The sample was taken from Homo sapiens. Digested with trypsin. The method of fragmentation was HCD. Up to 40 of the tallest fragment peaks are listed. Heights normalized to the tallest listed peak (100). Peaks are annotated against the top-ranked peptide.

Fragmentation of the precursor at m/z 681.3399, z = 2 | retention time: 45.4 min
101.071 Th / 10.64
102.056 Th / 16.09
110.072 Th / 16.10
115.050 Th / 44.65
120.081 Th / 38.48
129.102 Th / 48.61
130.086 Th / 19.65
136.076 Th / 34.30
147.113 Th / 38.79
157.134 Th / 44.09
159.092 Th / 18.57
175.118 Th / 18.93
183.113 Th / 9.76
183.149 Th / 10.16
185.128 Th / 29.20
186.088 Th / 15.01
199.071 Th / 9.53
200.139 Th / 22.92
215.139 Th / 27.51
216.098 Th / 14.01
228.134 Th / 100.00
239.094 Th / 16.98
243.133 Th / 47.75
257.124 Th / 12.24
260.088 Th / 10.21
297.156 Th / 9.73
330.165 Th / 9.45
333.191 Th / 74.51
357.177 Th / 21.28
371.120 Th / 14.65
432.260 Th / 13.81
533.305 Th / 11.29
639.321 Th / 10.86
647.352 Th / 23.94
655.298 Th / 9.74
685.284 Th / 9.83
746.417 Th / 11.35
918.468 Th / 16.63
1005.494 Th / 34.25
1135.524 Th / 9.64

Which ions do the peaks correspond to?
[(102.056, "E immonium"), (115.050, "b1"), (129.102, "y1-18"), (130.086, "y1-17"), (147.113, "y1"), (159.092, "W immonium"), (200.139, "a2"), (215.139, "int(LE-28)"), (216.098, "int(NT)"), (228.134, "b2"), (243.133, "int(LE)"), (260.088, "int(SGD)"), (330.165, "int(LES)"), (333.191, "y2"), (357.177, "b3"), (432.260, "y3"), (533.305, "y4"), (647.352, "y5"), (746.417, "y6"), (918.468, "y8"), (1005.494, "y9")]

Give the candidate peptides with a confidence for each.
[+43.0058]-ALESGDVNTVWK, 0.99

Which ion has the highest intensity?
The signal at m/z 228.134 corresponds to b2, namely the first 2 residues (AL), charge 1+.